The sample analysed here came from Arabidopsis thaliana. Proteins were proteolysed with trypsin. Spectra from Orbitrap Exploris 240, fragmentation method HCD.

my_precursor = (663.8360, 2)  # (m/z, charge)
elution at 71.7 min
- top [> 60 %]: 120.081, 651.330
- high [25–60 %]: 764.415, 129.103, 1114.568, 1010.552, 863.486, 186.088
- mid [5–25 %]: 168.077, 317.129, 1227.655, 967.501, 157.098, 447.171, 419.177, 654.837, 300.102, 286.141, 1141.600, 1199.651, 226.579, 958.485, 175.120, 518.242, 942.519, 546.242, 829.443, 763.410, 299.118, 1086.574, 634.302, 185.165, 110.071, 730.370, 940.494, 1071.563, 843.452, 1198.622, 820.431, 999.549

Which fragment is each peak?
175.12 -> y(1) +R, 651.33 -> y(5), 764.42 -> y(6) +I, 863.49 -> y(7) +V, 1010.55 -> y(8) +F, 1141.60 -> y(9) +M, 1198.62 -> y(10) +G, 186.09 -> b(2) +QG, 317.13 -> b(3) +M, 634.30 -> y(5)-NH3, 168.08 -> b(2)-H2O, 299.12 -> b(3)-H2O, 300.10 -> b(3)-NH3, 447.17 -> b(4)-NH3, 546.24 -> b(5)-NH3, 654.84 -> prec-H2O(2+), 120.08 -> Imm-F

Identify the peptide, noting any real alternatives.
QGMFVIPFMTR (high, 99%)

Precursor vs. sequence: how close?
Using the theoretical m/z of 663.8385, one obtains an error of -3.8 ppm.